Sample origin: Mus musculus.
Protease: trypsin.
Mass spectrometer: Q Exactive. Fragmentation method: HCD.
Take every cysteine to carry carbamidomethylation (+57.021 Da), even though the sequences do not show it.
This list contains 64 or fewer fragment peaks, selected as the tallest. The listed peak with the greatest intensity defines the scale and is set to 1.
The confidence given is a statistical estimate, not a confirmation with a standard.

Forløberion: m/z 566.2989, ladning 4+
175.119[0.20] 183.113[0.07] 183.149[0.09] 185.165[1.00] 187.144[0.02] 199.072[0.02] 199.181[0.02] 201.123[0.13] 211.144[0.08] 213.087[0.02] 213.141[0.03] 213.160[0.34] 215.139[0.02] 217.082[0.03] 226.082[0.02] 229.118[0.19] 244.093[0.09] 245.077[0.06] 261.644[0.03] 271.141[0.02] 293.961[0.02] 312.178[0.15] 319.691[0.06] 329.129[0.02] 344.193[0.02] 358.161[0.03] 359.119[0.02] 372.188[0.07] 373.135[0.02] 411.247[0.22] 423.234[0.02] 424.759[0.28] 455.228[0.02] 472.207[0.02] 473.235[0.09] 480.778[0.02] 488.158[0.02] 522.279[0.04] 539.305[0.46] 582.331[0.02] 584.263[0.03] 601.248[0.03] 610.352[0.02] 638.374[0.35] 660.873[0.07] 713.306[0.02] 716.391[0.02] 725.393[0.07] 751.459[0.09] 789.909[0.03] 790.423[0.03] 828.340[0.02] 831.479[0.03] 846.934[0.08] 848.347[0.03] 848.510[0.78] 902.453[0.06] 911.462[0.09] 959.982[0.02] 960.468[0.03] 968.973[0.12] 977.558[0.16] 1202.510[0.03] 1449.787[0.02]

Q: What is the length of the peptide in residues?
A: 18 residues in total.

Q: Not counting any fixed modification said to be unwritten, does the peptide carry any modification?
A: Yes (a diglycine remnant of ubiquitin on K10).

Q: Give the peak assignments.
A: 175.119: y1 +R, 312.178: y2 +H, 411.247: y3 +V, 539.305: y4 +Q, 638.374: y5 +V, 319.691: y5++, 751.459: y6 +L, 848.510: y7 +P, 424.759: y7++, 977.558: y8 +E, 610.352: y9++ +K[+114.0429], 660.873: y10++ +T, 1449.787: y11 +E, 725.393: y11++, 789.909: y12++ +E, 846.934: y13++ +N, 911.462: y14++ +E, 968.973: y15++ +D, 213.160: b2 +LV, 522.279: y4-NH3, 261.644: y4-NH3++, 831.479: y7-NH3, 716.391: y11-H2O++, 902.453: y14-H2O++, 960.468: y15-NH3++, 185.165: a2, 183.149: internal PL-CO, 201.123: internal LD-CO, 211.144: internal PL, 217.082: internal DE-CO, 226.082: internal EN-H2O, 229.118: internal LD, 244.093: internal EN, 245.077: internal DE, 344.193: internal TK[+114.0429], 358.161: internal LDE, 359.119: internal DEN, 372.188: internal K[+114.0429]E, 373.135: internal ENE, 455.228: internal ETK[+114.0429]-H2O, 472.207: internal LDEN, 473.235: internal ETK[+114.0429]

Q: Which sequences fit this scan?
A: LVLDENEETK[+114.0429]EPLVQVHR
Certainty: 0.99

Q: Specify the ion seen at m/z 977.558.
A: Ion: y8. m/z: 977.558. Corresponds to the last 8 residues (EPLVQVHR), charge 1+.